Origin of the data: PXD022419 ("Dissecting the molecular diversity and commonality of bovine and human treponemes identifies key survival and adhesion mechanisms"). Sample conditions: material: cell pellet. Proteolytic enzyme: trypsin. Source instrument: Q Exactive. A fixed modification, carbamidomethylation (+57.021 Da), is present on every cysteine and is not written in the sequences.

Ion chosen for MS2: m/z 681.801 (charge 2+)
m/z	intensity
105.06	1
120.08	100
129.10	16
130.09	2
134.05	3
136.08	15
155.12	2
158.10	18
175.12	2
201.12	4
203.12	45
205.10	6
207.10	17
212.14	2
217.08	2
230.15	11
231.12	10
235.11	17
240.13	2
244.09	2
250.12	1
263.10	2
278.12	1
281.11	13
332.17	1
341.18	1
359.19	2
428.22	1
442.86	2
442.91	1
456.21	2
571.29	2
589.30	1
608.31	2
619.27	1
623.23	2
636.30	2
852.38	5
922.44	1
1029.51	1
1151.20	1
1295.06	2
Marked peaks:
y1 +D	134.05
y2 +F	281.11
b2 +MV	231.12
b3 +T	332.17
b5 +KE	589.30
y2-H2O	263.10
b5-H2O	571.29
a2	203.12
int VT	201.12
int TK-H2O	212.14
int TD	217.08
int TK	230.15
int EN	244.09
int NY-CO	250.12
int NY	278.12
int TKE-H2O	341.18
int TKE	359.19
imm. F	120.08
imm. Y	136.08
Ranked matches:
#1 MVTKENYTDFD: very strong
Formula: C59H87N13O22S | Monoisotopic mass: 1361.5809 Da | Intensity explained: 68% | From protein: D-galactose/methyl-galactoside binding periplasmic protein MglB (mglB, A0A0B7GP39) | Location: 323-333 | Precursor neutral mass: 1361.587 Da | Stretches of unproven order: M1-V2, K4-E5, N6-D9